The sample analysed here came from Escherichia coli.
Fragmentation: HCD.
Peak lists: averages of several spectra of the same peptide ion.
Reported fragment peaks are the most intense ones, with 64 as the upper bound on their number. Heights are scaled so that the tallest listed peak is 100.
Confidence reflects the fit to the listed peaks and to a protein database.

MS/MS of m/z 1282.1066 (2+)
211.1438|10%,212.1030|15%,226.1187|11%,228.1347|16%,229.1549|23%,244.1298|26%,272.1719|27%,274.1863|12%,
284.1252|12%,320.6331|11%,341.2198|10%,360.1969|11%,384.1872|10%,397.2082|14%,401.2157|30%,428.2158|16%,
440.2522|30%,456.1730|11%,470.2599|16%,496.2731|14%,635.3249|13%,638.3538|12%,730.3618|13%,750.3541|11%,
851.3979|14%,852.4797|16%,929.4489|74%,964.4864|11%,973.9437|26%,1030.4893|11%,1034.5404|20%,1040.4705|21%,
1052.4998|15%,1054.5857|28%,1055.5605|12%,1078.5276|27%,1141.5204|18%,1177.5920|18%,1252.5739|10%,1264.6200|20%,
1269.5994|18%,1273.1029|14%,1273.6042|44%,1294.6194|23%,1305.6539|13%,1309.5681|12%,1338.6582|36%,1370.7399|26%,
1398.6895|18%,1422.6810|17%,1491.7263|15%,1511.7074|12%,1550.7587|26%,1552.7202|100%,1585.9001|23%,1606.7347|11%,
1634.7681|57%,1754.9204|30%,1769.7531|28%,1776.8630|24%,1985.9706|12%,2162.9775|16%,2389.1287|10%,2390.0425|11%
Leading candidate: E(pyro)RLEEVNAELEQPDVWNEPER [0.90]
Mods: cyclisation to pyroglutamate on E1
Chemical formula: C110H167N31O40
Intensity explained: 29%
Cleavages seen: 6 of 20
Protein's organism: Escherichia coli
Residues whose order the peaks leave open: E1-E9, L10-E11, P13-D14, V15-E18, P19-E20
What each peak is: y7 at 929.4489, b14 at 1634.7681, precursor-NH3^2 at 1273.6042, y3 at 401.2157, b11 at 1294.6194, y9 at 1141.5204, y10 at 1269.5994, b12 at 1422.6810, b18 at 2162.9775, int NAEL at 428.2158, b9 at 1052.4998, precursor-H2O^2 at 1273.1029, y12 at 1511.7074, b20 at 2389.1287, y10-NH3 at 1252.5739, y3-NH3 at 384.1872